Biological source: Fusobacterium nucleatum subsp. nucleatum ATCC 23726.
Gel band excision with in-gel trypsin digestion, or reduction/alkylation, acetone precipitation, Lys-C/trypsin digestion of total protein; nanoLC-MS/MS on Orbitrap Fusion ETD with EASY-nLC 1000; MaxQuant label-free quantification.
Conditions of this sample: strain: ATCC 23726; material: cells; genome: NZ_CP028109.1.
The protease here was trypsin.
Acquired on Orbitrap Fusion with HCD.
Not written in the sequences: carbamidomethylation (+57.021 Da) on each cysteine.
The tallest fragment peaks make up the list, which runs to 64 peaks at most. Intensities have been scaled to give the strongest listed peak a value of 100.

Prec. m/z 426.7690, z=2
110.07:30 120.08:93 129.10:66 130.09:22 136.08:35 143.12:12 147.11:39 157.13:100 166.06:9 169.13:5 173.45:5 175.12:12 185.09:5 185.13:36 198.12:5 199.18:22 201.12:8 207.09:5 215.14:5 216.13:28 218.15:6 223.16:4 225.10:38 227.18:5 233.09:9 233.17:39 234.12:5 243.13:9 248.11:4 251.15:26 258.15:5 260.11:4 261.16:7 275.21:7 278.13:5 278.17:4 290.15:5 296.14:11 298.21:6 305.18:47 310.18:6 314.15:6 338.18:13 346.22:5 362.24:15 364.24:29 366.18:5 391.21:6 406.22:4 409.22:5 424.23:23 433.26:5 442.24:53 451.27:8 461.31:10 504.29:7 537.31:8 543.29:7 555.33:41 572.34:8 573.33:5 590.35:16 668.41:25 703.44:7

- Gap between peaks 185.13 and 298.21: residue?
  The observed gap, 113.08, agrees with the residue mass of leucine or isoleucine (L/I), 113.08.

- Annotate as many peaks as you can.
  147.11 -> y_1 | 218.15 -> y_2 | 305.18 -> y_3 | 442.24 -> y_4 | 555.33 -> y_5 | 278.17 -> y_5^2 | 668.41 -> y_6 | 185.13 -> b_2 | 298.21 -> b_3 | 129.10 -> y_1-H2O | 130.09 -> y_1-NH3 | 201.12 -> y_2-NH3 | 424.23 -> y_4-H2O | 537.31 -> y_5-H2O | 157.13 -> a_2 | 199.18 -> int(LI-CO) | 207.09 -> int(HS-H2O) | 223.16 -> int(IH-CO) | 225.10 -> int(HS) | 227.18 -> int(LI) | 251.15 -> int(IH) | 278.13 -> int(HSA-H2O) | 296.14 -> int(HSA) | 338.18 -> int(IHS) | 364.24 -> int(IIH) | 409.22 -> int(IHSA) | 451.27 -> int(IIHS) | 110.07 -> immonium H

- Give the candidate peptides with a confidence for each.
  ALIIHSAK
Confidence: 99%

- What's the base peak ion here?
  The m/z 157.13 peak is a_2, meaning the first 2 residues (AL), charge 1+, minus CO.

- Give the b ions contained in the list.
  b2 and b3.